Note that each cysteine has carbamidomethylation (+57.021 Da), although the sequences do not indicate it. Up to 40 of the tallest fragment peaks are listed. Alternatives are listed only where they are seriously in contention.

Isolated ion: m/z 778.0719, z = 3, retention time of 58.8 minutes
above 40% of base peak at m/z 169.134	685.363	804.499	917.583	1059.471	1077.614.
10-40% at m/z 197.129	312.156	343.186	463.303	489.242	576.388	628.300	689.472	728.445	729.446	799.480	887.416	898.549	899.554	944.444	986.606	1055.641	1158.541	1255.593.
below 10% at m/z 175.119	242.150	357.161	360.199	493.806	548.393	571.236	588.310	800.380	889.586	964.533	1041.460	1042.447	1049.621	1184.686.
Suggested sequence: VLLHLIDICPVDGSDPVENAR
Est. probability: 0.99
Runners-up: none found
PTMs: only the fixed ones | Chemical formula: C101H166N28O33S | Calculated mass: 2331.1893 Da | Precursor mass error: +2.0 ppm | Intensity explained: 83% | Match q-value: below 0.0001 | Protein: GTPase Obg (obg, Q7MYX6)
Fragment annotation: 685.363 [y6+], 1059.471 [y10+], 804.499 [b7+], 1077.614 [b9+], 169.134 [internal PV-CO], 917.583 [b8+], 944.444 [y9+], 1255.593 [y12+], 628.300 [y12++], 576.388 [b5+], 312.156 [internal PVD], 689.472 [b6+], 197.129 [internal PV], 343.186 [y6++], 887.416 [y8+], 463.303 [b4+], 1158.541 [y11+], 489.242 [y4+], 571.236 [internal PVDGSD], 360.199 [y3+], 175.119 [y1+], 1049.621 [a9+], 1042.447 [y10-NH3+], 357.161 [internal CPV], 1041.460 [y10-H2O+], 548.393 [a5+], 588.310 [y5+], 889.586 [a8+]
Likely co-fragmented peptide: AAVEEGVVAGGGVALVR, charge 2, m/z 777.44; its peaks: 242.150 [b3+], 728.445 [y8+], 799.480 [y9+], 898.549 [y10+]

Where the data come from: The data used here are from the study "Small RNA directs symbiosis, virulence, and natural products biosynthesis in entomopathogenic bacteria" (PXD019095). Species: Photorhabdus laumondii. Proteolysis: trypsin. What were the spectra measured on? Q Exactive.